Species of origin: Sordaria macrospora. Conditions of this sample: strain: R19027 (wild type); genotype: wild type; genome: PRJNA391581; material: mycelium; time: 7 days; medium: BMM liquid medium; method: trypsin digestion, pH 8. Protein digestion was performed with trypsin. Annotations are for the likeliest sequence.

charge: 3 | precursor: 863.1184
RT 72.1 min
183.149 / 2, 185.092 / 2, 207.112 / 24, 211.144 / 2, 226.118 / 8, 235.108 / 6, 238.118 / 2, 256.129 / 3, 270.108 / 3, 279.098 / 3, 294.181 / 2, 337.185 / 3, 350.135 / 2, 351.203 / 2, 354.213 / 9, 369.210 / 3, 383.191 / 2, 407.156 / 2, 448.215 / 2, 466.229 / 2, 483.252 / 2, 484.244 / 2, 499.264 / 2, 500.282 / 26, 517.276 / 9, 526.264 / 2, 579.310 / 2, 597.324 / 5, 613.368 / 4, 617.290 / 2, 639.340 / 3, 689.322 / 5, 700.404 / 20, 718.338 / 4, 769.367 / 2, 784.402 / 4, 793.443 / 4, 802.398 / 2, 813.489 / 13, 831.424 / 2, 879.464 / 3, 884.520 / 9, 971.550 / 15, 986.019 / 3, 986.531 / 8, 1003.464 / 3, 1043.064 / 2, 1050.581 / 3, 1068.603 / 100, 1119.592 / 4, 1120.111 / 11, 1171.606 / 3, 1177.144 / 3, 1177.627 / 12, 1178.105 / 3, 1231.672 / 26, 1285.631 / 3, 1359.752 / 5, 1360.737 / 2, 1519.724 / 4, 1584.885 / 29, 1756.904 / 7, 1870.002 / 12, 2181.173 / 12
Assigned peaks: internal PL-CO = 183.149; internal PS = 185.092; a2 = 207.112; internal PL = 211.144; internal PQ = 226.118; b2 = 235.108; internal PSA-H2O = 238.118; internal PSA = 256.129; internal DGP = 270.108; internal YD = 279.098; b3 = 350.135; internal PQK = 354.213; internal GPLT = 369.210; internal DGPL = 383.191; b4 = 407.156; y4-NH3 = 483.252; y4 = 500.282; internal PQKY = 517.276; internal PLTLGD = 597.324; y5 = 613.368; b6 = 617.290; y6 = 700.404; b7 = 718.338; y7 = 813.489; b8 = 831.424; y8 = 884.520; y9 = 971.550; y18++ = 986.019; b10 = 1003.464; y10-H2O = 1050.581; y10 = 1068.603; y21++ = 1119.592; y22++ = 1177.144; y11 = 1231.672; y12 = 1359.752; b14 = 1519.724; y14 = 1584.885; y16 = 1756.904; y17 = 1870.002; y20 = 2181.173
What it could be:
- AYDGPLTLGDPQKYPSALSIPVER - 99%
Modifications: none | Elemental formula: C117H183N29O37 | Theoretical neutral mass: 2586.3330 Da | Precursor error: +0.2 ppm | Intensity explained: 82% | Bonds covered: 16 of 23 | Protein match: ATP-dependent DNA helicase II subunit 2 (SMACR_00164, A0A8S8ZHS4) | Protein positions: 227-250 | Species: Sordaria macrospora | Observed mass: 2586.333 Da | Order taken from the database: A1-Y2, P5-L6, G9-D10, P11-Q12, P21-R24